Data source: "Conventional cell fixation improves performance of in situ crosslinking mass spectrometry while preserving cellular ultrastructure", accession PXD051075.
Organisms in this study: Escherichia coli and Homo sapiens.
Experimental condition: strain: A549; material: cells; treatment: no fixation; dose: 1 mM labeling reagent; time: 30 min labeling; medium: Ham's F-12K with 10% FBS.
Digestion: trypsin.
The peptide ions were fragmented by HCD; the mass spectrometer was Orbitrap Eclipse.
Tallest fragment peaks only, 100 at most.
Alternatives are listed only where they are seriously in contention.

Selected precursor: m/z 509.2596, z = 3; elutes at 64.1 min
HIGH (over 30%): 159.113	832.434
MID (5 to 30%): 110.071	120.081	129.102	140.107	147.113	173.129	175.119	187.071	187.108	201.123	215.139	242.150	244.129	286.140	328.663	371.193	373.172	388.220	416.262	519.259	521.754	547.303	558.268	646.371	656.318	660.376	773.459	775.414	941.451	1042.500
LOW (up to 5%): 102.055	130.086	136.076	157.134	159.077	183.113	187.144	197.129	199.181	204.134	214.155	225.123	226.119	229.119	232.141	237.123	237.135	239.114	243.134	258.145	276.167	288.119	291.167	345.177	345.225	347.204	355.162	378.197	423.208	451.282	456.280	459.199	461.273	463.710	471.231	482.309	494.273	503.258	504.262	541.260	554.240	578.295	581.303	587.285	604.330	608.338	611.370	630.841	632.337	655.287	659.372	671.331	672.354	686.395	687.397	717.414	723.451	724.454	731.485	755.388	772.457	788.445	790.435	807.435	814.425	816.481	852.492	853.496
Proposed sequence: K[Propionyl]GEITGEVHMPSGK
Probability: 90%
Chemical formula: C65H108N18O22S | Backbone bonds with an ion: 12 of 13 | Organism: Homo sapiens | Measured neutral mass: 1524.757 Da | Residues the ladder does not order: G6-E7
Fragment assignments: 147.11 is y(1), 204.13 is y(2), 291.17 is y(3), 388.22 is y(4), 519.26 is y(5), 656.32 is y(6), 328.66 is y(6)++, 755.39 is y(7), 378.20 is y(7)++, 941.45 is y(9), 471.23 is y(9)++, 1042.50 is y(10), 521.75 is y(10)++, 578.30 is y(11)++, 671.33 is y(13)++, 242.15 is b(2), 371.19 is b(3), 504.26 is b(9)++, 129.10 is y(1)-H2O, 130.09 is y(1)-NH3, 187.11 is y(2)-NH3, 225.12 is b(2)-NH3, 157.13 is a(1), 214.16 is a(2), 503.26 is parent-H2O+++, 286.14 is internal-GEV, 288.12 is internal-TGE, 102.06 is imm E, 110.07 is imm H